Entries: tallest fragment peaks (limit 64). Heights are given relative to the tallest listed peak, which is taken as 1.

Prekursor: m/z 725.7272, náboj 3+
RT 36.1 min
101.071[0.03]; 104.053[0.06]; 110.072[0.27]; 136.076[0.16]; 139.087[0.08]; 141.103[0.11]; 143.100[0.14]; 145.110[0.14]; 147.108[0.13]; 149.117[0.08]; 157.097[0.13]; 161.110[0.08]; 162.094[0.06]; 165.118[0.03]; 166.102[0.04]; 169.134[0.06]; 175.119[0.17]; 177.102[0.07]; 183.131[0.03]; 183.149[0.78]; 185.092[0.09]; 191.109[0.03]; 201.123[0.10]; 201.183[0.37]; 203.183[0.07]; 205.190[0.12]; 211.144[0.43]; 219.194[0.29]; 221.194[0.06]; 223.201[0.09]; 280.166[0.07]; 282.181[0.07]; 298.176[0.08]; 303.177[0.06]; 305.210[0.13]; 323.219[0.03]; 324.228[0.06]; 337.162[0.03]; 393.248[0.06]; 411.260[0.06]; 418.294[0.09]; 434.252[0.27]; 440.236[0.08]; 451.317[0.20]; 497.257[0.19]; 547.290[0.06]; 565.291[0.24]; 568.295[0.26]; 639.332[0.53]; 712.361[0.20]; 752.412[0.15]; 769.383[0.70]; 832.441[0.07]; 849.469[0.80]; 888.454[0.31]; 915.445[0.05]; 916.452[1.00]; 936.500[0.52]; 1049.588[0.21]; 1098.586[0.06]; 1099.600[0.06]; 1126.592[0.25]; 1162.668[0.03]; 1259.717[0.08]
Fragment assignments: 175.119 -> y1 +R | 303.177 -> y3 +AG | 440.236 -> y4 +H | 497.257 -> y5 +G | 568.295 -> y6 +A | 639.332 -> y7 +A | 752.412 -> y8 +I | 849.469 -> y9 +P | 936.500 -> y10 +S | 1049.588 -> y11 +L | 1162.668 -> y12 +L | 1259.717 -> y13 +P | 434.252 -> b1 +[+304.2054]-E | 565.291 -> b2 +M | 712.361 -> b3 +F | 769.383 -> b4 +G | 916.452 -> b5 +F | 1126.592 -> b7 +PL | 832.441 -> y9-NH3 | 547.290 -> b2-H2O | 888.454 -> a5 | 157.097 -> internal SP-CO | 183.149 -> internal PL-CO | 185.092 -> internal SP | 201.123 -> internal LS | 211.144 -> internal PL | 280.166 -> internal LSP-H2O | 282.181 -> internal PIA | 298.176 -> internal LSP | 324.228 -> internal PLL | 337.162 -> internal AAGH | 411.260 -> internal PLLS | 104.053 -> Imm-M | 110.072 -> Imm-H | 305.210 -> intact tag
Top candidate: [+304.2054]-EMFGFPLLSPIAAGHAGR - confident, 99%
Chemical formula: C93[13C]7H155N26[15N]O25S
Monoisotopic mass: 2174.1613 Da
Precursor error: -0.7 ppm
Backbone bonds with an ion: 16 of 17
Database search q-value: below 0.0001

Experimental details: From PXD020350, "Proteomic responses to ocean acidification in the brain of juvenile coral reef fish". The biological material was derived from Acanthochromis polyacanthus. Conditions of this sample: material: whole brain; time: juvenile, 5 weeks old; extract: protein, tryptic peptides, SCX fractionated; mixed channels: control and elevated CO2 (short-term, long-term, inter-generational) for sensitive and tolerant parental phenotypes. Peptides were generated by digestion with trypsin. These spectra were measured on Q Exactive HF.